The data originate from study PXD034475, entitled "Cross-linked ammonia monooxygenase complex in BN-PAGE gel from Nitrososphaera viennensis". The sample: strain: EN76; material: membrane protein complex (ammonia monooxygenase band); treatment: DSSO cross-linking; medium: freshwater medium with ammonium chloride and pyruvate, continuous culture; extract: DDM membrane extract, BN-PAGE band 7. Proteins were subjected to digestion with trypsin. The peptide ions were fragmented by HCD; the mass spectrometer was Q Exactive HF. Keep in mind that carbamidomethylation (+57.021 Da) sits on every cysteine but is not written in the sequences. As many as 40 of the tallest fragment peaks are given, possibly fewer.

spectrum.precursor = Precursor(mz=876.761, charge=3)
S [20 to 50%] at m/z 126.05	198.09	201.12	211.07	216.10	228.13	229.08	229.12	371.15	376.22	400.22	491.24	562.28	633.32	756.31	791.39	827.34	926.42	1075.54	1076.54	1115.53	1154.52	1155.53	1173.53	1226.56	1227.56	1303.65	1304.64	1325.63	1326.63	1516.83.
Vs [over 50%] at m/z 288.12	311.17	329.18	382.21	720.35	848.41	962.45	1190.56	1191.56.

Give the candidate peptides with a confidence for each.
{"INTAPTGDGVNDAVIDLNGASAADQTK": "confident"}

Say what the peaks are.
mz,ion
962.45,y(10)
848.41,y(9)
1191.56,y(12) isotope
720.35,y(7)
382.21,b(4)-18
1190.56,y(12)
311.17,b(3)-18
329.18,b(3)
228.13,b(2)
1304.64,y(13) isotope
400.22,b(4)
1227.56,b(13) isotope
633.32,y(6)
1155.53,b(12)
562.28,y(5)
1303.65,y(13)
1226.56,b(13)
491.24,y(4)
1326.63,b(14) isotope
371.15,int. PTGD
1173.53,y(12)-17
216.10,int. NT
1076.54,y(11) isotope
1075.54,y(11)
229.12,int. ID
791.39,y(8)
1325.63,b(14)
376.22,y(3)
198.09,int. NT-18
201.12,int. ID-28

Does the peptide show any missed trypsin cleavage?
None were missed.